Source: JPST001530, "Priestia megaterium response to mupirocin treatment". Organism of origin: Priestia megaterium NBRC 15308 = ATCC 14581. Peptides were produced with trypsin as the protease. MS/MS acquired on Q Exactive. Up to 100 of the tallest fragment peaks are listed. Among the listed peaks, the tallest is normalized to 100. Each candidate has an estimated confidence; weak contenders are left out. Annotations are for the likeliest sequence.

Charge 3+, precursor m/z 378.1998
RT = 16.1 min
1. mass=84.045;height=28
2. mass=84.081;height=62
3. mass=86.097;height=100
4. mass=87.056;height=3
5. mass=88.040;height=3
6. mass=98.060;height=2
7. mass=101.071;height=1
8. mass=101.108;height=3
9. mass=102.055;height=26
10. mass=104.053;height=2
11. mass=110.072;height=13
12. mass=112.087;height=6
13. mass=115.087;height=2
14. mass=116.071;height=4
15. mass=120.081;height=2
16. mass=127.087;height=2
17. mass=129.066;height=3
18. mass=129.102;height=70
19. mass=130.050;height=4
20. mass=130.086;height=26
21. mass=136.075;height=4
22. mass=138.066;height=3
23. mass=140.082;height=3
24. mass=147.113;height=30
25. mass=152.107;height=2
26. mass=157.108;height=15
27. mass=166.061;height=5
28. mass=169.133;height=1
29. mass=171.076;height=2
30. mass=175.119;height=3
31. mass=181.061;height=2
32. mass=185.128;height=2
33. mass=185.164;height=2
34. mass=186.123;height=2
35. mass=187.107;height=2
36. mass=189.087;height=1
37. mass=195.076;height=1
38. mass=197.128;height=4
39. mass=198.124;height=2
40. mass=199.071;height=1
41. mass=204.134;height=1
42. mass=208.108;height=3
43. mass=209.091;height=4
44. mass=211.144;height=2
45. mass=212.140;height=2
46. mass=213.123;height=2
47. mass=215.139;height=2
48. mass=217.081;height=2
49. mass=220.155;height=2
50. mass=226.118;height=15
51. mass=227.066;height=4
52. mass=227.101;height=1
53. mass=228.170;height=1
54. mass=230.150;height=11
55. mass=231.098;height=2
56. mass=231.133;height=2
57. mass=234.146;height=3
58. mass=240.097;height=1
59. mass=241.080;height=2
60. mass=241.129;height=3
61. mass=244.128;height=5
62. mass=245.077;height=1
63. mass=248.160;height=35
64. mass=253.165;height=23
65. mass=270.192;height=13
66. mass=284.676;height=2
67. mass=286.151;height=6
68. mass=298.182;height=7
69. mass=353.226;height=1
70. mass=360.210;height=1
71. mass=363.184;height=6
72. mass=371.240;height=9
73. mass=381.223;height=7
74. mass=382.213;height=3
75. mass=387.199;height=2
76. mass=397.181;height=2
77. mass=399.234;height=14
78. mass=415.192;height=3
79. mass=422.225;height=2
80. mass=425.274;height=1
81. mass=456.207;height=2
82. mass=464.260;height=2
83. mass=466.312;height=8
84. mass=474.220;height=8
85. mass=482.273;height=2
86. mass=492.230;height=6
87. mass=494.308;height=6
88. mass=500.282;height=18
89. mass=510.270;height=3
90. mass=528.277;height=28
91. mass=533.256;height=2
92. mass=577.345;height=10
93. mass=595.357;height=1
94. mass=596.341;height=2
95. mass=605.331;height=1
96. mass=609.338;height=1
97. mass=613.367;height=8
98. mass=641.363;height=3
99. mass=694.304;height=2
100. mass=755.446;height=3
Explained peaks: 147.113 = y1, 248.160 = y2, 363.184 = y3, 492.230 = y4, 270.192 = b2, 399.234 = b3, 528.277 = b4, 641.363 = b5, 129.102 = y1-H2O, 130.086 = y1-NH3, 230.150 = y2-H2O, 231.133 = y2-NH3, 116.071 = y2-NH3++, 474.220 = y4-H2O, 253.165 = b2-NH3, 127.087 = b2-NH3++, 381.223 = b3-H2O, 510.270 = b4-H2O, 371.240 = a3, 500.282 = a4, 613.367 = a5, 189.087 = int. DT-CO, 199.071 = int. DT-H2O, 217.081 = int. DT, 227.066 = int. ED-H2O, 245.077 = int. ED, 286.151 = int. RE, 397.181 = int. REE-H2O, 415.192 = int. REE, 84.045 = imm(E-H2O), 84.081 = imm(K-NH3), 86.097 = imm(L/I), 88.040 = imm(D), 101.108 = imm(K), 102.055 = imm(E), 112.087 = imm(R-NH3)
Leading candidate: LREELEDTK (99%)
Modified residues: none; Matched intensity: 74%; Bonds covered: 7 of 8; Protein: Negative regulator of genetic competence ClpC/MecB (clpC, A0A0B6AUG9); Measured neutral mass: 1131.578 Da